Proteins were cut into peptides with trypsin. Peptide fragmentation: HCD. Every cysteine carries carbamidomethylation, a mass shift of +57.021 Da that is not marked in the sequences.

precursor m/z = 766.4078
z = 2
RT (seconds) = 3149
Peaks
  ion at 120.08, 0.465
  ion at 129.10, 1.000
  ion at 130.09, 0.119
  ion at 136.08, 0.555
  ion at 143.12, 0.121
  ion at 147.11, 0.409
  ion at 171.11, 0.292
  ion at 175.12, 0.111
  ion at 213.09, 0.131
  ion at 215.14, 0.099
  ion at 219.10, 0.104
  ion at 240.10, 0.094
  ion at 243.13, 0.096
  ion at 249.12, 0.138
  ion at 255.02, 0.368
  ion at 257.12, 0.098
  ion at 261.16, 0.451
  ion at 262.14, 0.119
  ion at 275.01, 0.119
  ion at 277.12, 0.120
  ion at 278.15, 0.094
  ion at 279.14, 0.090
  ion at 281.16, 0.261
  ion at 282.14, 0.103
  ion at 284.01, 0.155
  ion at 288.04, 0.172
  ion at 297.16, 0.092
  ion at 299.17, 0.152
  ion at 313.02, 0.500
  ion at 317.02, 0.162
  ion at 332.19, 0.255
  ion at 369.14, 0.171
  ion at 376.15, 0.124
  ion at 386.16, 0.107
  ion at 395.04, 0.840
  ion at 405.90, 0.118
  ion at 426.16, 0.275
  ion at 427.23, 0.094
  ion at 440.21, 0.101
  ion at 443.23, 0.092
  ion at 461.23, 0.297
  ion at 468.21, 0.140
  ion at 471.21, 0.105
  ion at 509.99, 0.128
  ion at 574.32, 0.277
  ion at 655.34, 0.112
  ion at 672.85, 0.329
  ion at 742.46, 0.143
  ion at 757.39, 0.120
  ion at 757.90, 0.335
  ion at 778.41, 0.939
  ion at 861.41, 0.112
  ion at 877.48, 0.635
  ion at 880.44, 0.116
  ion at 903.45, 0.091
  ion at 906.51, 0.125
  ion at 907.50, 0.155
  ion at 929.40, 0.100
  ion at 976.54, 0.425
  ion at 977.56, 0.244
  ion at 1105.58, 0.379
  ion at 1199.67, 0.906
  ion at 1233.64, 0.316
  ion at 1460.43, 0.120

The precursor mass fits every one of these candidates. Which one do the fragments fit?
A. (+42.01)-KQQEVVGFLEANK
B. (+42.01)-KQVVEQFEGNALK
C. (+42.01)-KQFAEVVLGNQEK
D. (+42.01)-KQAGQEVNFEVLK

A, peptide (+42.01)-KQQEVVGFLEANK. Count of matched b and y ions: 14 for A, 5 for B, 4 for C and 6 for D.

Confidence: almost certain, 99%
Peaks accounted for:
129.10,y1-H2O
778.41,y7
877.48,y8
120.08,immonium F
261.16,y2
976.54,y9
147.11,y1
1105.58,y10
757.90,p-NH3^2
1233.64,y11
461.23,y4
171.11,b1
574.32,y5
281.16,b2-H2O
332.19,y3
299.17,b2
143.12,a1
757.39,p-H2O^2
130.09,y1-NH3
655.34,b5
386.16,internal QQE
282.14,b2-NH3
215.14,internal LE-CO
257.12,internal QQ
243.13,internal LE
427.23,b3
443.23,y4-H2O